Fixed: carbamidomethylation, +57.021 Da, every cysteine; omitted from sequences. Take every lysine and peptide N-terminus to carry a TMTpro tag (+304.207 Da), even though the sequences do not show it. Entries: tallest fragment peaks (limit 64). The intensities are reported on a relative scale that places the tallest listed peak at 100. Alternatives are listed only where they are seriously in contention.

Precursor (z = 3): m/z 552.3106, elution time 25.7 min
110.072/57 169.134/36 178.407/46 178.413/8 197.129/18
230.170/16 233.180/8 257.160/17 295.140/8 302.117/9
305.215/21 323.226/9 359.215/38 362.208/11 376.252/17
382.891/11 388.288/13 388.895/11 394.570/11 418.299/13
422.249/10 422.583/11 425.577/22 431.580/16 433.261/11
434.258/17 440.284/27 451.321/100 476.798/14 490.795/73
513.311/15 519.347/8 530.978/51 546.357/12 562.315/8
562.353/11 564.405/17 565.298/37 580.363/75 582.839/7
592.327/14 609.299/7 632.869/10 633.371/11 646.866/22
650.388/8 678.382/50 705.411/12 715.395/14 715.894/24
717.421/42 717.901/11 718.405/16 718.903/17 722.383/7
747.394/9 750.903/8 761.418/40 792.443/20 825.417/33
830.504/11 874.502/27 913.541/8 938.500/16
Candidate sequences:
1. EMLM[Oxidation]LHEK, probability 99%
Modified residues: oxidation on M4
Monoisotopic mass: 1653.9079 Da
Error: +1.2 ppm
Backbone bonds with an ion: 7 of 7
Protein: Biogenesis of lysosome-related organelles complex 1 subunit 6 (BLOC1S6, Q9UL45)
Taxon: Homo sapiens
Measured neutral mass: 1653.910 Da
Marked peaks:
ion	m/z
y1	451.321
y2	580.363
y3	717.421
y3 2+	359.215
y4	830.504
b1	434.258
b2	565.298
b3	678.382
b4	825.417
b5	938.500
y2-H2O	562.353
y5-CH4SO	913.541
b4-CH4SO	761.418
b5-CH4SO	874.502
a3	650.388
precursor-CH4SO 3+	530.978
imm. H	110.072
intact tag	305.215

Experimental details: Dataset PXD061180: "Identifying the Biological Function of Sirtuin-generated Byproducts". Origin (species): Homo sapiens. Conditions of this sample: strain: HCT116; material: cell lysate; extract: soluble fraction after 48-58 °C heat gradient; multiplexed treatments: water control, O-acetyl-ADP-ribose, ADP-ribose, nicotinamide, NAD, AMP (1 mM each). The proteins were cleaved with trypsin. Tandem mass spectra were obtained on Orbitrap Fusion Lumos by means of HCD fragmentation.